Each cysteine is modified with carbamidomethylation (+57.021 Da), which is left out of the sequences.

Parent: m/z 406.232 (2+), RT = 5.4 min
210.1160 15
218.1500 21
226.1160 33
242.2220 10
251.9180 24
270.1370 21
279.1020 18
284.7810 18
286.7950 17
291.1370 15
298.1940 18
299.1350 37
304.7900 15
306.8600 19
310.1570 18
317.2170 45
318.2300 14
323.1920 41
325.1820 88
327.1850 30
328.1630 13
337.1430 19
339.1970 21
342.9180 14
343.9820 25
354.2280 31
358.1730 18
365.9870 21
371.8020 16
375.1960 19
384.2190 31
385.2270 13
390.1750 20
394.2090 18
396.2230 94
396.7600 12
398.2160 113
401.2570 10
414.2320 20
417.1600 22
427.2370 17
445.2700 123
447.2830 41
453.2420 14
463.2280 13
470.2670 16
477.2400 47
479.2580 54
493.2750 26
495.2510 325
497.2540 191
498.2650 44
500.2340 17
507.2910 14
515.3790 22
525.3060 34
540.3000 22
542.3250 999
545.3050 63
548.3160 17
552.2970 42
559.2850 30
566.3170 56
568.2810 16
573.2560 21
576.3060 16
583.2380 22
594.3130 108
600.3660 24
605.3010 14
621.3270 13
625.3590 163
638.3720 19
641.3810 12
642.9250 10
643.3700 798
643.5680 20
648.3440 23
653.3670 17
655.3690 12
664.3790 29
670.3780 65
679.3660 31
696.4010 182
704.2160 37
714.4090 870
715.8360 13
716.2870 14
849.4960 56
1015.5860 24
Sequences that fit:
1) PATPQVAK - 0.99
Modified residues: none
Chemical formula: C36H62N10O11
Calculated mass: 810.4600 Da
Explained intensity: 67%
From protein: STI1 domain-containing protein (PDIGIT_LOCUS1198, A0A9W4XDS8)
Residues: 148-155
Measured neutral mass: 810.449 Da
Residues the ladder does not order: A7-K8
Fragment annotation: 218.15 is y2, 317.22 is y3, 445.27 is y4, 542.33 is y5, 643.37 is y6, 714.41 is y7, 270.14 is b3, 495.25 is b5, 594.31 is b6, 525.31 is y5-NH3, 625.36 is y6-H2O, 696.40 is y7-H2O, 477.24 is b5-H2O, 576.31 is b6-H2O, 648.34 is b7-NH3, 226.12 is int PQ, 325.18 is int PQV, 396.22 is int PQVA

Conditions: The origin of the sample is Periconia digitata. Sample conditions: strain: Y3 (CNCM I-4278); material: mycelium. The protein sample was treated with trypsin for digestion. Instrument of acquisition: timsTOF Pro.